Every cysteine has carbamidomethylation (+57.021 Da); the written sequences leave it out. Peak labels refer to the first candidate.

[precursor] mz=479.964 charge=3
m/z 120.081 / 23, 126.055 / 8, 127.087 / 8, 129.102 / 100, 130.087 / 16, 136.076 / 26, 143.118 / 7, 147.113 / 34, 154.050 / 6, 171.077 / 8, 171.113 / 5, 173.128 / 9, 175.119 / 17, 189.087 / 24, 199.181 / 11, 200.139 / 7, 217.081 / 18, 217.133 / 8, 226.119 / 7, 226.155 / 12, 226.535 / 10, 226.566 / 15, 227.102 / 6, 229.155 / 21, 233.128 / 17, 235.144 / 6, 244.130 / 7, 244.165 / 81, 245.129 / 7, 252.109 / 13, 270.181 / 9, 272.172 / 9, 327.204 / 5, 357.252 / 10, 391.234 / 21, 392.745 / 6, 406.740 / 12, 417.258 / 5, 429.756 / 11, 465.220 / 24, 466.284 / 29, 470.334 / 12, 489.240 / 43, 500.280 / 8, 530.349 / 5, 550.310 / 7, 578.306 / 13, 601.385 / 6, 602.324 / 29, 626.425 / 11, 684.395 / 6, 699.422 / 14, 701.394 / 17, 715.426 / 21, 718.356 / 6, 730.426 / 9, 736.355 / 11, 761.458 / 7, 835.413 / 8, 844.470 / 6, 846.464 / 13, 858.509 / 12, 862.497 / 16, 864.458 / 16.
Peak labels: 147.113 is y1 +K; 244.165 is y2 +P; 357.252 is y3 +I; 470.334 is y4 +I; 626.425 is y6 +GV; 684.395 is b7; 406.740 is b8 2+ +Q; 129.102 is y1-H2O; 130.087 is y1-NH3; 226.155 is y2-H2O
Proposed peptides:
  IKGLTGNQGVIIPK | 0.90
Mods: none
Share of listed intensity explained: 30%
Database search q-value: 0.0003
Precursor neutral mass: 1436.870 Da
Order not shown by the fragments: I1-N7, G9-V10
Further peaks fit a co-eluting peptide: SELDKYVIGQER [z=3] - 175.119 is y1; 217.081 is b2; 489.240 is y4; 602.324 is y5; 701.394 is y6; 736.355 is b6; 864.458 is y7

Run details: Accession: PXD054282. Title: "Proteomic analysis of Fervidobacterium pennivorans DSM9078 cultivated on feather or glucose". The analysed material came from Fervidobacterium pennivorans DSM 9078. Experimental condition: strain: DSM 9078; genome: CP003260. Digestion was done with trypsin. Spectra from Orbitrap Exploris 480.